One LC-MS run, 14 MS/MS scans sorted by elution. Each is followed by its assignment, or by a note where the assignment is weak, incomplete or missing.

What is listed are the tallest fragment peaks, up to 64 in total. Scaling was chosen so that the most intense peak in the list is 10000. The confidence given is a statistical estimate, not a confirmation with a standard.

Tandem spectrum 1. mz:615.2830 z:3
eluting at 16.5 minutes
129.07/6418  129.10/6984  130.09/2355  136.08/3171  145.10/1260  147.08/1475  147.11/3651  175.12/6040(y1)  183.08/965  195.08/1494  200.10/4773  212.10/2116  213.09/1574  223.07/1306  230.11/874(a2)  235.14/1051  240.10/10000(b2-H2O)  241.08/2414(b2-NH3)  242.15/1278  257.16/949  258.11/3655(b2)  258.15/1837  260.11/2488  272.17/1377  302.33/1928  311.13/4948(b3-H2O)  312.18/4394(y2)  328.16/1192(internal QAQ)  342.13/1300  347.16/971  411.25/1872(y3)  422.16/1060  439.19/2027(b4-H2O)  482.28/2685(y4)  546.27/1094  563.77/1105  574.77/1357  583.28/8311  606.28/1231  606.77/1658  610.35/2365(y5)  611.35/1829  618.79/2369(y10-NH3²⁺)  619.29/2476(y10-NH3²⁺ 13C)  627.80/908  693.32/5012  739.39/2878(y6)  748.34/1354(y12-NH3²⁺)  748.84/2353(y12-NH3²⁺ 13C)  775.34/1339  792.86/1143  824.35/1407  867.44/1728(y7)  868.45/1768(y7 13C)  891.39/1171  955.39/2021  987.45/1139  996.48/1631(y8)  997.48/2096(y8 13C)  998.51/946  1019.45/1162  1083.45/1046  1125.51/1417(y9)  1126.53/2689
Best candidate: EQAQMQEEQEQAVHR via the M+3 peak
Confidence: moderate, 80%
Not ruled out: EQAQMQ(+0.98)EEQEQAVHR via the M+2 peak (very weak, 20%)

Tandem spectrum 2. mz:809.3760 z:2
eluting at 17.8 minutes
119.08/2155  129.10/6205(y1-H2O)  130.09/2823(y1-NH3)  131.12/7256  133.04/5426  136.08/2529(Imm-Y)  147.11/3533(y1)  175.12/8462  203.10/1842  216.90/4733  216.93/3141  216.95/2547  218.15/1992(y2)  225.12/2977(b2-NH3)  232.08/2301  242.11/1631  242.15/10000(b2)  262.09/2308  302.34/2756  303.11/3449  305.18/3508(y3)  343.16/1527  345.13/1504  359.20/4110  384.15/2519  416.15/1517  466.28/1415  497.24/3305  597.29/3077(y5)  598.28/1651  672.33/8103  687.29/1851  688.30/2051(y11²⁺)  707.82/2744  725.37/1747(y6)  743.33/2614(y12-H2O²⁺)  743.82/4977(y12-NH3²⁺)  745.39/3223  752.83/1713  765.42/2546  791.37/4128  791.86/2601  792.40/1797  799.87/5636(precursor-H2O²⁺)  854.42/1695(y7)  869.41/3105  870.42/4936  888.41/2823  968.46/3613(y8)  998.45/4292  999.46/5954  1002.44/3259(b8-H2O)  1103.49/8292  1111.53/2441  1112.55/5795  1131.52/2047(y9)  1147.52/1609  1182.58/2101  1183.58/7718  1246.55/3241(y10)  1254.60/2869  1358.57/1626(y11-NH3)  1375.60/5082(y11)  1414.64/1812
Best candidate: LQEDYNEKYESAK via the M+1 peak
Confidence: very strong, 99%
Monoisotopic mass: 1615.7366 Da

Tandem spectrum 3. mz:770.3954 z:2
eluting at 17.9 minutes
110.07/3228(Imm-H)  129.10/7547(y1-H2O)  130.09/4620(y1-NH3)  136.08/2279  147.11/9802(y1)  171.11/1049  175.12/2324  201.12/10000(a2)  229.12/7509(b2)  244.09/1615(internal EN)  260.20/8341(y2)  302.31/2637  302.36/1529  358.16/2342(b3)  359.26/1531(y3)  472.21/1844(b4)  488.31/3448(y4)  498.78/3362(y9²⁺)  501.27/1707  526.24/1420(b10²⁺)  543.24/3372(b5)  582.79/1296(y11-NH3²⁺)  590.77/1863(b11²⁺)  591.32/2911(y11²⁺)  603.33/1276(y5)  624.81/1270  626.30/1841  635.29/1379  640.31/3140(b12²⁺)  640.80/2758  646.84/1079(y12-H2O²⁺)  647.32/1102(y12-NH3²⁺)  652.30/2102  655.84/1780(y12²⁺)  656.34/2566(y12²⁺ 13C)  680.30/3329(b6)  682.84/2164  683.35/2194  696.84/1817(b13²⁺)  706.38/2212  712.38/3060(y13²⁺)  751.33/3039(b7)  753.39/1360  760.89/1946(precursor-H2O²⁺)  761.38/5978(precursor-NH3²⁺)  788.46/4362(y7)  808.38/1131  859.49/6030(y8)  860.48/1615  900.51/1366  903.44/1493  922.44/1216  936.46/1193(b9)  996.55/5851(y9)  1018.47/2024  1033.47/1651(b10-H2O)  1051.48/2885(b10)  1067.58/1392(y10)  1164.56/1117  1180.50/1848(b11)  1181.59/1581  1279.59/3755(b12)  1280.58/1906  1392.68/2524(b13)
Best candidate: DLENAHAGKDEVIK via the M+1 peak
Confidence: very strong, 99%
Monoisotopic mass: 1537.7736 Da

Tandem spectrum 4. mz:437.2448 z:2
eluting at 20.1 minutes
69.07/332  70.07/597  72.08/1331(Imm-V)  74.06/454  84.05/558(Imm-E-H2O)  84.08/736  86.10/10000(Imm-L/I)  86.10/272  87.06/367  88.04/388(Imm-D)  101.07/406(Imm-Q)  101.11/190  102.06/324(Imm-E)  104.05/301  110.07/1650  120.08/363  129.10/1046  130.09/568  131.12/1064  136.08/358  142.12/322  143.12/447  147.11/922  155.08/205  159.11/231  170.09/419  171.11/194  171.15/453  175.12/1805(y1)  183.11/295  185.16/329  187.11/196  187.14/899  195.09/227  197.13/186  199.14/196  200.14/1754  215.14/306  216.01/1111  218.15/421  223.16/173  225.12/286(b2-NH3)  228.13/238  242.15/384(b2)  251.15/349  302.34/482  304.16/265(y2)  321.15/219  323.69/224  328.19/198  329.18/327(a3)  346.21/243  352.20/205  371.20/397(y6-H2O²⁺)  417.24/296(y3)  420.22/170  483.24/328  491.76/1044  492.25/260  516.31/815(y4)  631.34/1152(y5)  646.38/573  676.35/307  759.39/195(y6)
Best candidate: LQDVIER via the M+1 peak
Confidence: very strong, 98%
Monoisotopic mass: 871.4763 Da

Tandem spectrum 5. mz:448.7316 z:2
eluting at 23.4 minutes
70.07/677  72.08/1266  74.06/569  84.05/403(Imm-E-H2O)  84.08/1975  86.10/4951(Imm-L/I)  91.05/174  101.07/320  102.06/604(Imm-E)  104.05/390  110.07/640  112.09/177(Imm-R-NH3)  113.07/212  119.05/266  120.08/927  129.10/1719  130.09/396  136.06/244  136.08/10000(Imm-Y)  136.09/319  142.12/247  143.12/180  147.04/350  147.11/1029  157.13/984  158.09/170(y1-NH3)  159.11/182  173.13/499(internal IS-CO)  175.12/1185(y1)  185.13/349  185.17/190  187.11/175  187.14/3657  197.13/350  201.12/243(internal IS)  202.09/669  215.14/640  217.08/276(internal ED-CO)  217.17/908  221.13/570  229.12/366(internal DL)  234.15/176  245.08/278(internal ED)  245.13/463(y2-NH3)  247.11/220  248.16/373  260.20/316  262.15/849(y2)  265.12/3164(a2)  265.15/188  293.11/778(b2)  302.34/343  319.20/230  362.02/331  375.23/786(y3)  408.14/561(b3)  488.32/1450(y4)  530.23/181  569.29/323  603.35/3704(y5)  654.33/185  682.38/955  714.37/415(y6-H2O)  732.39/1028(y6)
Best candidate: YEDLISR via the M+1 peak
Confidence: very strong, 99%
Monoisotopic mass: 894.4447 Da

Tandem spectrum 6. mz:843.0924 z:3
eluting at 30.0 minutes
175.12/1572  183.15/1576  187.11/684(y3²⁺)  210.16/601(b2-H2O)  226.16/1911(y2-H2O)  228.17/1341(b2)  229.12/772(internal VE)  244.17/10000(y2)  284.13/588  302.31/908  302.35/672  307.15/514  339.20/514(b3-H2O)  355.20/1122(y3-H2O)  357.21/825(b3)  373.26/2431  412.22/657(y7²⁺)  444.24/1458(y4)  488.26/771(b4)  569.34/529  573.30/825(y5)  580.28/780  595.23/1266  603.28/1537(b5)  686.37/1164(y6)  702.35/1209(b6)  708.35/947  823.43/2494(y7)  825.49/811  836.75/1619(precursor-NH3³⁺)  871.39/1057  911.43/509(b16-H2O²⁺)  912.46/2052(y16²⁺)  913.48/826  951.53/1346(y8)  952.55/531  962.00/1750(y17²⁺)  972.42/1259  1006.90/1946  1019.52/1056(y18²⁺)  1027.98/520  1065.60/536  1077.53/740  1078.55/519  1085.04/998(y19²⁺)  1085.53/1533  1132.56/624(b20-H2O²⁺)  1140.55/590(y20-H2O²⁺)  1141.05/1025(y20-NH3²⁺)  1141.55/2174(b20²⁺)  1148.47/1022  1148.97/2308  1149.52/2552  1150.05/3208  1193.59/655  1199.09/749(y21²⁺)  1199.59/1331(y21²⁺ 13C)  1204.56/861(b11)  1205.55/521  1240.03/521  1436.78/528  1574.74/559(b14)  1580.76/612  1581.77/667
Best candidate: KVEMDVGTTQDEQLKHLEAEPK via the M+2 peak
Confidence: very strong, 99%
Monoisotopic mass: 2524.2479 Da

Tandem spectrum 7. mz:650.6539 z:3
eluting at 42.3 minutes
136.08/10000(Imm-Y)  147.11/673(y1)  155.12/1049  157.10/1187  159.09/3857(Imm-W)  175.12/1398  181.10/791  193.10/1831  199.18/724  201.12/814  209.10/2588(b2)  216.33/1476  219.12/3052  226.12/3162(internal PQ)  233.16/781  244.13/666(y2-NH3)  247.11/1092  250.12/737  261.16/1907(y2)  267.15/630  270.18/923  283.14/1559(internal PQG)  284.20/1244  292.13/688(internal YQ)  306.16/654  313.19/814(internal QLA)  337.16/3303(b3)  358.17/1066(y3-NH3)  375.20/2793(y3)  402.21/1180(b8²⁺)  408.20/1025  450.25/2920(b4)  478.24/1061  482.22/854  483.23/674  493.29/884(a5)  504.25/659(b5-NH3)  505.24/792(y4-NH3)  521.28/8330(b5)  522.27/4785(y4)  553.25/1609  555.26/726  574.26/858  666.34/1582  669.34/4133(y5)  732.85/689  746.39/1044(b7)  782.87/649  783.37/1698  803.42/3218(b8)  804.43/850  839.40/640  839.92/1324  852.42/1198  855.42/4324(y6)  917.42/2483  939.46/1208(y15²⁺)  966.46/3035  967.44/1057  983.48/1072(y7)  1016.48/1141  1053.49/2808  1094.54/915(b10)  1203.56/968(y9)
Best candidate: AHQLAPQGYQWFFNNK via the M+1 peak
Confidence: very strong, 99%
Monoisotopic mass: 1947.9380 Da

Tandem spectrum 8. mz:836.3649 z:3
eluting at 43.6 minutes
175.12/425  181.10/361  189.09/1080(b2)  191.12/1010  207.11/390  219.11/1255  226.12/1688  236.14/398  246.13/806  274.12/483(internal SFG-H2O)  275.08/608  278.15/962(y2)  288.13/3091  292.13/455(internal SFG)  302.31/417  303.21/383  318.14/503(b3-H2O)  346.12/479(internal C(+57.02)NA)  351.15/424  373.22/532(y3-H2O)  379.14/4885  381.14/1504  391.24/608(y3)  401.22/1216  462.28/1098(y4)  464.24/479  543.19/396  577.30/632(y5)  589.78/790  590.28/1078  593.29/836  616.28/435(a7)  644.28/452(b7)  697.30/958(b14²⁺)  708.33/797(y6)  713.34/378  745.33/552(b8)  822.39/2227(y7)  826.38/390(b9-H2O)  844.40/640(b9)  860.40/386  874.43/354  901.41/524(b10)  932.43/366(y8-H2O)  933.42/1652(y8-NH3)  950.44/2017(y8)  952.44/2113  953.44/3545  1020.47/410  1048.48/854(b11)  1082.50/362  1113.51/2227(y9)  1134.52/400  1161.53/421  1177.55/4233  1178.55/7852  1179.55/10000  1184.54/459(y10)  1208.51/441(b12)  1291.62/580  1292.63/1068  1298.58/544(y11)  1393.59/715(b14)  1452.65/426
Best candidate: TSFGGGHTVGFC(+57.02)NAYQNMDALMK via the M+1 peak
Confidence: strong, 90%
Monoisotopic mass: 2505.0875 Da

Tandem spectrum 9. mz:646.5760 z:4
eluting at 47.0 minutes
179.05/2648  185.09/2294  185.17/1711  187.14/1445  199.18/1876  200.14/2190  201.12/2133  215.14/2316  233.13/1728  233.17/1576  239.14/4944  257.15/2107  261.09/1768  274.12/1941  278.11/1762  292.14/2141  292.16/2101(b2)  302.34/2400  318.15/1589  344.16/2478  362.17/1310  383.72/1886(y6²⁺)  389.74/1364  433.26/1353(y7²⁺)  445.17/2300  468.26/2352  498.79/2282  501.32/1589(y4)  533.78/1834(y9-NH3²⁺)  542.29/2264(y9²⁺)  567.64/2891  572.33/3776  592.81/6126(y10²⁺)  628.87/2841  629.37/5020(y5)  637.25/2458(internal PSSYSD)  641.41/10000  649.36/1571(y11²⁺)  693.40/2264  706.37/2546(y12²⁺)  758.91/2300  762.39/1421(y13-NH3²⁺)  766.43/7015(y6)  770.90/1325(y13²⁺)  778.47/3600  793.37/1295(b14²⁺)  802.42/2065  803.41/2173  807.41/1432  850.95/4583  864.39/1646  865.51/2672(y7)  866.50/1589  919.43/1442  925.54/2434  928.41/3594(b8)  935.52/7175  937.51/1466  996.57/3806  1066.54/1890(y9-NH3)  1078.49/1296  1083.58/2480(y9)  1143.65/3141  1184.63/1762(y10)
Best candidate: YKPSSYSDLENLTSMVHQNLVR via the M+2 peak
Confidence: very strong, 99%
Monoisotopic mass: 2580.2642 Da
Probably mixed in: ATYNPYTAPSMEIFAFHPQLKR (4+, m/z 646.33): y5 641.41, y6 778.47, y7 925.54, y9 1143.65

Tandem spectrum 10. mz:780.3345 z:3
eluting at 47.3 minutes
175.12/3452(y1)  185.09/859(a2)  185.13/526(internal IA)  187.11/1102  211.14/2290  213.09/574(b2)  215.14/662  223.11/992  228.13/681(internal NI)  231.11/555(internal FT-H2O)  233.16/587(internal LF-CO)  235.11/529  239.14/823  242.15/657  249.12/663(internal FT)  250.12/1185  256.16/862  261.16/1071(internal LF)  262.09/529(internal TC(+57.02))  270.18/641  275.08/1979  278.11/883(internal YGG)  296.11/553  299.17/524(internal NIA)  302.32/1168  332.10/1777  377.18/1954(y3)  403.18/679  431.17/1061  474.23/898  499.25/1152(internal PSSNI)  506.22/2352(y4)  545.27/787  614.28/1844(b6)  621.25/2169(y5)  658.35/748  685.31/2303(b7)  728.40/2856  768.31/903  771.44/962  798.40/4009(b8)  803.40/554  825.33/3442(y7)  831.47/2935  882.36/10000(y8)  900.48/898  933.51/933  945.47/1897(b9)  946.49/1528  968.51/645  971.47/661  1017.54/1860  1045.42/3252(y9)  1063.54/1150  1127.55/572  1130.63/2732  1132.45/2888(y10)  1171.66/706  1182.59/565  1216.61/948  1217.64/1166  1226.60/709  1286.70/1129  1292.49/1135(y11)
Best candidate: DPSSNIALFTC(+57.02)SYGGFDESDR via the M+1 peak
Confidence: very strong, 99%
Monoisotopic mass: 2336.9856 Da

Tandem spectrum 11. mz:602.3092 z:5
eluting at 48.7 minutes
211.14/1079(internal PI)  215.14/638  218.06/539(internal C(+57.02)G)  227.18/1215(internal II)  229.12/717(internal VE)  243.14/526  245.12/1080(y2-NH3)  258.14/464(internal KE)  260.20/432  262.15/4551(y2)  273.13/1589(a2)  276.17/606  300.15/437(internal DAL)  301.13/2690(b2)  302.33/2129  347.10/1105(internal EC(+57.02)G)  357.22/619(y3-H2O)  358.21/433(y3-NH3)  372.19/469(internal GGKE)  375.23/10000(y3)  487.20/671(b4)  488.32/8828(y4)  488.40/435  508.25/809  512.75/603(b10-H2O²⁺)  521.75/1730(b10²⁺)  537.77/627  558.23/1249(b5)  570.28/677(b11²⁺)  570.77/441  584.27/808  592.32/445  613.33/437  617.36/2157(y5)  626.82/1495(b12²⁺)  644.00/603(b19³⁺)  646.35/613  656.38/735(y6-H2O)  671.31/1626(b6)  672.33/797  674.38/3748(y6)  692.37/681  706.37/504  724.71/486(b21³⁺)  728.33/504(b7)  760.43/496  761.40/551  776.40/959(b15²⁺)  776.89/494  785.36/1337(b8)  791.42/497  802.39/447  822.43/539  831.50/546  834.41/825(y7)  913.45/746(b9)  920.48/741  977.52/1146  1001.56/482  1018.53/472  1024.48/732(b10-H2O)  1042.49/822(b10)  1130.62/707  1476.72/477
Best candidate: HYADALGGKEPIVEAIHAGLEC(+57.02)GEIISR via the M+2 peak
Confidence: very strong, 99%
Monoisotopic mass: 3004.5077 Da

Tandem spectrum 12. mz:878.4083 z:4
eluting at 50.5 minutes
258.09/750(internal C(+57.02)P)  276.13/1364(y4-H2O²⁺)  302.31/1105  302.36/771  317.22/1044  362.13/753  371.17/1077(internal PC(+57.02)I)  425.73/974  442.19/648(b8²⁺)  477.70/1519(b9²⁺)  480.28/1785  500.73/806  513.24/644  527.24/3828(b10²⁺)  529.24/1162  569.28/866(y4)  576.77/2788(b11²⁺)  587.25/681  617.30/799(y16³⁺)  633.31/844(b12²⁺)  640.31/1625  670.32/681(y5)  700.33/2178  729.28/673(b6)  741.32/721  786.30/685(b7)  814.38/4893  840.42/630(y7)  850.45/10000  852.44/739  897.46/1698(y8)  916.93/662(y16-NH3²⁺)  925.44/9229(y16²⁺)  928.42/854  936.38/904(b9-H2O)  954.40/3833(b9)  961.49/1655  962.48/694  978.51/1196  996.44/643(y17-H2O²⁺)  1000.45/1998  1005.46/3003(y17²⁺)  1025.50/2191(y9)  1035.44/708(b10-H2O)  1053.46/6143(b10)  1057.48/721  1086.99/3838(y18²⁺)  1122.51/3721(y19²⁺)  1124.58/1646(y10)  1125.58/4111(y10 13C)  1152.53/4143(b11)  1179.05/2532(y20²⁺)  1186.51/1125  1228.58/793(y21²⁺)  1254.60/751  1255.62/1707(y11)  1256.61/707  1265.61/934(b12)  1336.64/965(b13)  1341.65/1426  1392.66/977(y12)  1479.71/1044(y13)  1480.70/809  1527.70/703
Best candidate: EAEHFDGPAVVLAYC(+57.02)PC(+57.02)ISHMVQGGLTHQER via the M+2 peak
Confidence: very strong, 99%
Monoisotopic mass: 3507.6122 Da

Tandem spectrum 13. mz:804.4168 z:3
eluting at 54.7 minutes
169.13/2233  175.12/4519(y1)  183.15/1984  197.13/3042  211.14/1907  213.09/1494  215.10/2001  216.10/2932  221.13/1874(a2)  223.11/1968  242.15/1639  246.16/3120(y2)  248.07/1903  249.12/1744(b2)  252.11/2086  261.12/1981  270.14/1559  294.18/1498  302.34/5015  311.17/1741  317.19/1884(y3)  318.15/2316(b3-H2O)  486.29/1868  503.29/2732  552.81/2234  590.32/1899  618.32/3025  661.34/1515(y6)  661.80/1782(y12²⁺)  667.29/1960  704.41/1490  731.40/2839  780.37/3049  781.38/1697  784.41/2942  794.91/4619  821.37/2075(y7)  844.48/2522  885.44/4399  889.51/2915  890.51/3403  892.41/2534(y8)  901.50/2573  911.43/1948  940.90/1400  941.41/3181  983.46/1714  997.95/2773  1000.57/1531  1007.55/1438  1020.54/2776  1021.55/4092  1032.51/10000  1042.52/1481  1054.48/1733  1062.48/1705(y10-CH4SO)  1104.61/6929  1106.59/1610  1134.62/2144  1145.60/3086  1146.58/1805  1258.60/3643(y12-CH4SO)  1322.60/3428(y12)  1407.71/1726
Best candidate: TFSILGANAVLPVSM(+15.99)AC(+57.02)C(+57.02)LAAAR via the M+2 peak
Confidence: moderate, 70%

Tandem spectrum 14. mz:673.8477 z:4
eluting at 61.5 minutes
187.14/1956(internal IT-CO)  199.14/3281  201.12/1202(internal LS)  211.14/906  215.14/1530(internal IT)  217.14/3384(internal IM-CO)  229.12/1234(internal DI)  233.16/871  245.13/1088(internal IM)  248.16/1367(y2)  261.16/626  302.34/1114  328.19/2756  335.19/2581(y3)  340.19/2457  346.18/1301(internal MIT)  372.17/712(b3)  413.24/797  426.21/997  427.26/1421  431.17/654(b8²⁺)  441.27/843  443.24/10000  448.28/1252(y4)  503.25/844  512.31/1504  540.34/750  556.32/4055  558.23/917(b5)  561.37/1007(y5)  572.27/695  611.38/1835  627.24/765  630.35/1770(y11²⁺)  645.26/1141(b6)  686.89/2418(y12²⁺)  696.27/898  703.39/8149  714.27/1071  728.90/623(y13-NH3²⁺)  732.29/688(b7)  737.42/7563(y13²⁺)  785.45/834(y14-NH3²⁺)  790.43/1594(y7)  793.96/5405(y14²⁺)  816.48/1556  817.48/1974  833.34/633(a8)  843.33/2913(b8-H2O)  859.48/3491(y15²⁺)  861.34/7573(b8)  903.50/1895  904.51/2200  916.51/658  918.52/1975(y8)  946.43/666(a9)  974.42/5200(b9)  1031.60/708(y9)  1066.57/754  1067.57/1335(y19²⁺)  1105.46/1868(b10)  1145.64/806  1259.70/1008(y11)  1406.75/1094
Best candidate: FSHADSSEIMITLNNLKNDILSTK via the M+1 peak
Confidence: very strong, 99%
Monoisotopic mass: 2690.3585 Da

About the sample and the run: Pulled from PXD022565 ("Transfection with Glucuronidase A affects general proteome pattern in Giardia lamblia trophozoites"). Species sampled: Giardia duodenalis assemblage B. Sample conditions: strain: WBC6; material: trophozoites; genotype: wild type (untransfected); medium: modified TYI-S-33. The sample was digested using trypsin. Which instrument and fragmentation? Q Exactive HF and HCD.